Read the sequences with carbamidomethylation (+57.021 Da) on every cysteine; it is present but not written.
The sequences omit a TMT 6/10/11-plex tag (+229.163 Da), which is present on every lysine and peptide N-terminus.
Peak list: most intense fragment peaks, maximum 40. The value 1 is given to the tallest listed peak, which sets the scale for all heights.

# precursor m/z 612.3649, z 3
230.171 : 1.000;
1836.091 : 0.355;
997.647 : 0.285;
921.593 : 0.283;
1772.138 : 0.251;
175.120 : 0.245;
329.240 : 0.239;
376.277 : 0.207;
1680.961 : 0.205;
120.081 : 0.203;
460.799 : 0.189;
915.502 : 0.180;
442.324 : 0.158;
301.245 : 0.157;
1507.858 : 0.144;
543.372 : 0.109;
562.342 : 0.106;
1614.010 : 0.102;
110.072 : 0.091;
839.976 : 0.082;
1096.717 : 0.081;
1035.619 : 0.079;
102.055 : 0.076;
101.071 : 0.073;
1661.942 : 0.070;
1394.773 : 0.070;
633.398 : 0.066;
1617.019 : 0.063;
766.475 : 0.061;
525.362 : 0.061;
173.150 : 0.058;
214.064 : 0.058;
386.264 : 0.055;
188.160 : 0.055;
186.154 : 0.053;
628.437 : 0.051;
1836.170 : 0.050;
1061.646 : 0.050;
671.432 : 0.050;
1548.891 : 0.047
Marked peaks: y1 +R at 175.120 | y5++ at 460.799 | y6 +D at 1035.619 | b1 +V at 329.240 | b2 +L at 442.324 | b3 +T at 543.372 | b4 +Q at 671.432 | b6 +ED at 915.502 | y3-NH3 at 628.437 | b3-H2O at 525.362 | a1 at 301.245 | internal FQK at 633.398 | immonium Q at 101.071 | immonium E at 102.055 | immonium F at 120.081 | cleaved tag at 230.171
Peptide call: VLTQEDFQKIR
ID confidence: 0.99
Also possible: none
Formula: C77[13C]8H141N19[15N]2O23
Precursor mass error: +0.6 ppm
Backbone bonds with an ion: 7 of 10
From protein: Protein SDA1 homolog (SDAD1, Q9NVU7)

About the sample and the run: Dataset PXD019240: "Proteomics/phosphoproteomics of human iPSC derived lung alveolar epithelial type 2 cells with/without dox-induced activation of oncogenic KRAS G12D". The sample analysed here came from Homo sapiens. Experimental condition: strain: iPSC line with NKX2-1 GFP and SFTPC tdTomato reporters; material: iPSC-derived alveolar epithelial type 2 cells; genotype: doxycycline-inducible KRAS G12D in AAVS1; extract: whole proteome; tmt mix: doxycycline vs vehicle. Digested with trypsin. Data acquired on Q Exactive HF-X. Fragments with a clear isotope pattern were recalculated as singly charged ions.